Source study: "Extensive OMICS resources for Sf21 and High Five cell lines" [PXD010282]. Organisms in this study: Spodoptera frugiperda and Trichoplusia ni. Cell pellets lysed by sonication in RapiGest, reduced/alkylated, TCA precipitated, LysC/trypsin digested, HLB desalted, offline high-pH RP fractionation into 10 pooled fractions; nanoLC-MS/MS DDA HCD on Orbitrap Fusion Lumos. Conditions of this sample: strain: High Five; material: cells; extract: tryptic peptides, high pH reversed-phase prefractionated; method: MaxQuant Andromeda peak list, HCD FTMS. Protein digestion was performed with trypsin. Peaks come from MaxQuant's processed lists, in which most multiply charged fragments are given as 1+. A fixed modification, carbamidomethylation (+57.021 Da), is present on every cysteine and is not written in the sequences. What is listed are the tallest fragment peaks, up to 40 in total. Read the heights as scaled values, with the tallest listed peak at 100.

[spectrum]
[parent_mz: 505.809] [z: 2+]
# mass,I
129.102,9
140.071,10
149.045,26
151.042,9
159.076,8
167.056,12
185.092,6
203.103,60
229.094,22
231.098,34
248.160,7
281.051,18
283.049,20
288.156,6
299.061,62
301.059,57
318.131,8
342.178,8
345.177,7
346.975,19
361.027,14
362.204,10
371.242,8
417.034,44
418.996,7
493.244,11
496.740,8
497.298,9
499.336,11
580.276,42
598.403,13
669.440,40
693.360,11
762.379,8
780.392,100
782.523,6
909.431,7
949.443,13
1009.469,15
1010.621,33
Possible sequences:
#1 NNLAVKPVR [0.90]
Modifications: none | Molecular formula: C44H79N15O12 | Theoretical neutral mass: 1009.6033 Da | Intensity explained: 14% | Bonds covered: 5 of 8 | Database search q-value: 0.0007 | Order not shown by the fragments: P7-R9
Peaks accounted for: {"669.440": "y6", "229.094": "b2", "598.403": "y5", "499.336": "y4", "497.298": "parent-NH3^2", "371.242": "y3", "342.178": "b3", "782.523": "y7"}